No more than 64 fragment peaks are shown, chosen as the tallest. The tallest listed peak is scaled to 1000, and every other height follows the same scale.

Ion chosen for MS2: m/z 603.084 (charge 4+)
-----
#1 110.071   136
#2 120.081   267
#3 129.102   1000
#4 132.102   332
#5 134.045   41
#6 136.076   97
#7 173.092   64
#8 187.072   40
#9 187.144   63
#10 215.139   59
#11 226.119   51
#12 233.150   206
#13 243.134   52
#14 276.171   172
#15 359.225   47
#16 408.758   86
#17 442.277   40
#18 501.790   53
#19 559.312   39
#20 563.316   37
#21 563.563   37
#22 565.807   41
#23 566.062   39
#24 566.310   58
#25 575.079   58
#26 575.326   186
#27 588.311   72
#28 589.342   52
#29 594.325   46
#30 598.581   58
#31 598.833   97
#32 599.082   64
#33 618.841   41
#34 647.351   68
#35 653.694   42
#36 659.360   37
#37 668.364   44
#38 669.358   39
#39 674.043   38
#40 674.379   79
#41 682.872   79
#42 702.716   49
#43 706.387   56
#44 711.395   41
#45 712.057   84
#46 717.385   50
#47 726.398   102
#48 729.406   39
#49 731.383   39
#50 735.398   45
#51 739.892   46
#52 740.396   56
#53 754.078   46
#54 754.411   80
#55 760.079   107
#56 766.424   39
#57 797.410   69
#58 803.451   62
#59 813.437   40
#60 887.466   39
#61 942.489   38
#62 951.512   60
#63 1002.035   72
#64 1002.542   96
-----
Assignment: FKKGQKVGEFSGANKEKLEATI
Posterior probability: 0.99
Molecular formula: C108H177N29O33
Theoretical neutral mass: 2408.3064 Da
Precursor neutral mass: 2408.307 Da
Residues whose order the peaks leave open: F1-K2, G4-Q5, G8-E9, E16-E19
Labelled peaks: imm F 120.08 | y1 132.10 | internal AT 173.09 | internal GE 187.07 | y2-18 215.14 | y2 233.15 | internal LE 243.13 | b2 276.17 | b6^2 359.23 | b7^2 408.76 | internal KKGQ 442.28 | b9^2 501.79 | b10^2 575.33 | b5 589.34 | p-18^4 598.58 | p-17^4 598.83 | p-17^4 iso1 599.08 | b11^2 618.84 | b12^2 647.35 | y19^3 669.36 | b13^2 682.87 | b19^3 702.72 | y20^3 712.06 | b20^3 726.40 | b14-17^2 731.38 | b14^2 739.89 | b14^2 iso1 740.40 | b21^3 760.08 | y15^2 797.41 | y7 803.45

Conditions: The study's record names Escherichia coli and Homo sapiens. The sample: strain: A549; material: cells. There was no protease digestion in this experiment. Acquisition details: instrument Orbitrap Exploris 480, fragmentation HCD.